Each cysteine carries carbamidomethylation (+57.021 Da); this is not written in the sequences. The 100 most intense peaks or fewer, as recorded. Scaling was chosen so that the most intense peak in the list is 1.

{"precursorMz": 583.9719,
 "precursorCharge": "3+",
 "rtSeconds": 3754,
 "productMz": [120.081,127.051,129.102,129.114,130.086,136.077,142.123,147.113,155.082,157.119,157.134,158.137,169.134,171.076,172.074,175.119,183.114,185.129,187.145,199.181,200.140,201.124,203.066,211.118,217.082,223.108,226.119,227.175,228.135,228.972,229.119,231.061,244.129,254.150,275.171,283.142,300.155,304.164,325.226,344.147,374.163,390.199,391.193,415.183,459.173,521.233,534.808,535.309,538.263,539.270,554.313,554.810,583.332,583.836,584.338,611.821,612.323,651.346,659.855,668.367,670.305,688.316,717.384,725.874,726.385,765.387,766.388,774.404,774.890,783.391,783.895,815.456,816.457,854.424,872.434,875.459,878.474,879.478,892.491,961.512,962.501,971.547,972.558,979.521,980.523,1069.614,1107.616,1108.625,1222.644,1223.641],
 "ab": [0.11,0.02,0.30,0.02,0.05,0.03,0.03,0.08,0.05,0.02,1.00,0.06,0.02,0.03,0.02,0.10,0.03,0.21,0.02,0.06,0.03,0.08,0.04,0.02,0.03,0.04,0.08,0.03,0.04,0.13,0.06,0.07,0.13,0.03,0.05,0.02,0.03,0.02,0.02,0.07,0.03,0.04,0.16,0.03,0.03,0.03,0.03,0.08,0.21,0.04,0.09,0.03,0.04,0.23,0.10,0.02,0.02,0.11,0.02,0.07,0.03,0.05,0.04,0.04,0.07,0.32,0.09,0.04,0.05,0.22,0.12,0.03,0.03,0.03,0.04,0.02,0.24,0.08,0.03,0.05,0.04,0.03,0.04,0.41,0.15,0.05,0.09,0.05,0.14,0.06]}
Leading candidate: AIDDIDKTINLFSER (prob. 99%)
Mods: none
Precursor error: -0.3 ppm
Intensity explained: 71%
Cleavages seen: 13 of 14
Residues the ladder does not order: A1-I2
Peak identities: imm F at 120.081 | imm R at 129.114 | a2 at 157.134 | a2 13C at 158.137 | y1 at 175.119 | b2 at 185.129 | IN-CO internal at 200.140 | ID-CO internal at 201.124 | DD-CO internal at 203.066 | SE internal at 217.082 | IN internal at 228.135 | ID internal at 229.119 | DD internal at 231.061 | DK internal at 244.129 | b3 at 300.155 | y2 at 304.164 | IDD internal at 344.147 | y3-NH3 at 374.163 | y3 at 391.193 | b4 at 415.183 | DDID internal at 459.173 | y4-NH3 at 521.233 | y4 at 538.263 | y4 13C at 539.270 | y9²⁺ at 554.313 | y9²⁺ 13C at 554.810 | y10²⁺ at 611.821 | y10²⁺ 13C at 612.323 | y5 at 651.346 | y11-NH3²⁺ at 659.855 | y11²⁺ at 668.367 | y12²⁺ at 725.874 | y6 at 765.387 | y6 13C at 766.388 | y13-NH3²⁺ at 774.890 | y13²⁺ at 783.391 | y13²⁺ 13C at 783.895 | b8-H2O at 854.424 | b8 at 872.434 | p²⁺ at 875.459 | y7 at 878.474 | y7 13C at 879.478 | y8-H2O at 961.512 | y8-NH3 at 962.501 | y8 at 979.521 | y8 13C at 980.523 | y9 at 1107.616 | y9 13C at 1108.625 | y10 at 1222.644 | y10 13C at 1223.641

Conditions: The sample: organism: Metallosphaera javensis and Candidatus Micrarchaeota ARM-1; material: whole cells; treatment: co-culture with symbiont ARM-1. The peptides come from proteins digested with trypsin. How were the spectra acquired? On Orbitrap Exploris 480, using HCD.